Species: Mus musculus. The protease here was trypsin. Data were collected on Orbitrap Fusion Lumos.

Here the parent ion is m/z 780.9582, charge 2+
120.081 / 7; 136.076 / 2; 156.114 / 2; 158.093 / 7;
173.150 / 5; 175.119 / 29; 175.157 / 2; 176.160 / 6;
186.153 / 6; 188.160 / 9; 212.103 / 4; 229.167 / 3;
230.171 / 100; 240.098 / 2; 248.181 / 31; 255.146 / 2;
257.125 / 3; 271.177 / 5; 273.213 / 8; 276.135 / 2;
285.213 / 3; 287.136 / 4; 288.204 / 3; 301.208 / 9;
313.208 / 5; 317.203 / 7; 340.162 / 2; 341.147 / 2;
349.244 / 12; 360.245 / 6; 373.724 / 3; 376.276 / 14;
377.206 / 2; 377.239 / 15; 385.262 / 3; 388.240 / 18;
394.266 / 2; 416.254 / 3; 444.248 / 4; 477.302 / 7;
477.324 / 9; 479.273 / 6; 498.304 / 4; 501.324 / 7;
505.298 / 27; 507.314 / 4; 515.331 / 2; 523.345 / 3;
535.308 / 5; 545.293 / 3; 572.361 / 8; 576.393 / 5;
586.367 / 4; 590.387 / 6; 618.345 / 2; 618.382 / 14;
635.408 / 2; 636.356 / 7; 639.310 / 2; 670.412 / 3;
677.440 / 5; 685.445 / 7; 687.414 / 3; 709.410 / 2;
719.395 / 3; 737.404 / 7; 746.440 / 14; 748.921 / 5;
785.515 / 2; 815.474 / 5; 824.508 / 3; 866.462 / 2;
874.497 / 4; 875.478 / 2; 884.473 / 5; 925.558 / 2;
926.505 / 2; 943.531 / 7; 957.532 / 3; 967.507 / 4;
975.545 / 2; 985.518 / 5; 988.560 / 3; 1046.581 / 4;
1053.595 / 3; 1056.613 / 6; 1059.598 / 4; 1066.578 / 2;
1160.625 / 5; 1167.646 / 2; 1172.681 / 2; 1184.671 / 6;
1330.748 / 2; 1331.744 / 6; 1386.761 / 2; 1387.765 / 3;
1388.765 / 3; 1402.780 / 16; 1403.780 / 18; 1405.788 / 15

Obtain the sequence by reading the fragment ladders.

The precursor ion (m/z 780.9582, charge 2+) has a neutral mass of 1559.902 Da.

y fragments, read from the C-terminus, starting with one water and one proton (19.018):
y1 175.119: +156.101 = R
y2 288.204: +113.085 = L/I
y4 515.331: +227.127 = possibly A + R, or L/I + N, or Q + V (order not shown)
y5 586.367: +71.036 = A
y6 687.414: +101.047 = T
y7 815.474: +128.060 = Q
y8 943.531: +128.057 = Q
y9 1056.613: +113.082 = L/I
y10 1184.671: +128.058 = Q
Taking the last y ion from MH+ leaves 376.24 = F with the terminal +229.16

From a start of one proton (1.007), the b ions read from the N-terminal end:
b1 377.239: +376.232 = F with the terminal +229.16
b2 505.298: +128.059 = Q
b3 618.382: +113.084 = L/I
b4 746.440: +128.058 = Q
b5 874.497: +128.057 = Q
b6 975.545: +101.048 = T
b7 1046.581: +71.036 = A
b8 1160.625: +114.044 = N
How far from the last b ion to MH+ minus water? 382.27 = a gap, left open

The complement of y 288.204 lies 113.09 from b 1160.625: L/I

We match the spectrum to (tmt)-FQIQQTANILR, calculated mass 1559.899 Da. The ladders do not distinguish L from I.

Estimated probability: 99%
Labelled peaks:
y1: 175.119
y2: 288.204
y4: 515.331
y5: 586.367
y6: 687.414
y7: 815.474
y8: 943.531
y9: 1056.613
y10: 1184.671
b1: 377.239
b2: 505.298
b3: 618.382
b4: 746.440
b5: 874.497
b6: 975.545
b7: 1046.581
b8: 1160.625
y1-NH3: 158.093
y2-NH3: 271.177
y4-NH3: 498.304
y8-NH3: 926.505
y10-NH3: 1167.646
b6-H2O: 957.532
a1: 349.244
a2: 477.302
a3: 590.387
internal-TAN: 287.136
F immonium: 120.081
tag ion: 230.171